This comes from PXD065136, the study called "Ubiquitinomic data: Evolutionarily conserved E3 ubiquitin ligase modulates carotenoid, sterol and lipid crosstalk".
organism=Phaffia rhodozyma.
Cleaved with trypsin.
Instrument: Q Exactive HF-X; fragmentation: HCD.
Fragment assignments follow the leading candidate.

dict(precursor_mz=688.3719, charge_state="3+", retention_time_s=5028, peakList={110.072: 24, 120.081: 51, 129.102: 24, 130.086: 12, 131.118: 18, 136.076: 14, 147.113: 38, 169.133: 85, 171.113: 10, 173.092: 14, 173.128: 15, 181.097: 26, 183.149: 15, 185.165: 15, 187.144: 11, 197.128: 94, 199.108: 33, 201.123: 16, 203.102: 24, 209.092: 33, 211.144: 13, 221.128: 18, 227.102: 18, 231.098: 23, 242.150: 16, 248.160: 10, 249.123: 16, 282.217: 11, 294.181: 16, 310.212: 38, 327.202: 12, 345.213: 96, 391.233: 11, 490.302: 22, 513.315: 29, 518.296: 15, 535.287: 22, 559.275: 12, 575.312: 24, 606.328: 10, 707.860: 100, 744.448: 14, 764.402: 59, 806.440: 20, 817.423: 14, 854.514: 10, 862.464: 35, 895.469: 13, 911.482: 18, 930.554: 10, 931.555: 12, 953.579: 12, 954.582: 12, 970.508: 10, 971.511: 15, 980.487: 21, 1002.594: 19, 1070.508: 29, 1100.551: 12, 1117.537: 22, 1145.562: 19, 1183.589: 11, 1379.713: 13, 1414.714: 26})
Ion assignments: y1 +K 147.113; y2 +T 248.160; y3 +P 345.213; y8 817.423; y9 +Y 980.487; y10 +H 1117.537; y10++ 559.275; y13 +PTV 1414.714; y13++ 707.860; y14++ +L 764.402; y16++ +PV 862.464; y16+++ 575.312; b2 +EP 227.102; y1-H2O 129.102; y1-NH3 130.086; y3-H2O 327.202; b2-H2O 209.092; b5-H2O 518.296; a2 199.108; IPV internal 310.212; H immonium 110.072; Y immonium 136.076
Peptide call: EPIPVLPTVHYNMGGIPTK, probability 99%
Mods: none; Molecular formula: C95H151N23O26S; Monoisotopic mass: 2062.0921 Da; Error: +0.8 ppm; Cleavages seen: 10 of 18; Protein: Succinate dehydrogenase [ubiquinone] flavoprotein subunit, mitochondrial (A0A0F7SV99); Residues: 389-407; Taxon: Phaffia rhodozyma; Neutral mass: 2062.094 Da; Order not shown by the fragments: E1-P2, P4-V5, P7-V9, N12-I16